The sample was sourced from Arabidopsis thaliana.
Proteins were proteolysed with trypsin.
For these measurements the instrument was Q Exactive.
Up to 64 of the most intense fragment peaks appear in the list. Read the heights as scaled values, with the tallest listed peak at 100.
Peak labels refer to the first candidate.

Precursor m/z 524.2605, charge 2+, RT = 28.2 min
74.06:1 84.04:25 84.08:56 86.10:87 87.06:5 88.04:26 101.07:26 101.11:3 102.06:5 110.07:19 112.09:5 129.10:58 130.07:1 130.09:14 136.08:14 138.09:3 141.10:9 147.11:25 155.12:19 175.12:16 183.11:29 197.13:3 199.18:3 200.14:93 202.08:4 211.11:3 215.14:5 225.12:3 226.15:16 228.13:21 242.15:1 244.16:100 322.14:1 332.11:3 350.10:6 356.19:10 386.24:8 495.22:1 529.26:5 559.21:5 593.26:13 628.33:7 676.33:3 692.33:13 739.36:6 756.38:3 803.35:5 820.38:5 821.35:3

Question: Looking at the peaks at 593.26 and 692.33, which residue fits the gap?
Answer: Subtraction gives 99.07, which matches the residue mass of valine (V) (99.07).

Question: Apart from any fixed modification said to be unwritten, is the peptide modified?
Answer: Yes, this peptide carries oxidation on M6.

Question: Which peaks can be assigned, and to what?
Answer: 244.16 [y2], 200.14 [a2], 86.10 [immonium L/I], 129.10 [y1-H2O], 84.08 [immonium K-NH3], 88.04 [immonium D], 101.07 [immonium Q], 84.04 [immonium Q-NH3], 147.11 [y1], 228.13 [b2], 226.15 [y2-H2O], 130.09 [y1-NH3], 692.33 [y6], 593.26 [y5], 356.19 [b3], 628.33 [y6-CH4SO], 350.10 [internal-SM(+15.99)D], 529.26 [y5-CH4SO], 803.35 [y7-NH3], 820.38 [y7], 87.06 [a1], 756.38 [y7-CH4SO], 211.11 [b2-NH3], 101.11 [immonium K], 242.15 [internal-LQ]

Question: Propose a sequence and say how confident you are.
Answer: {"NLQVSM(+15.99)DPK": "99%"}

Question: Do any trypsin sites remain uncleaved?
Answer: None present.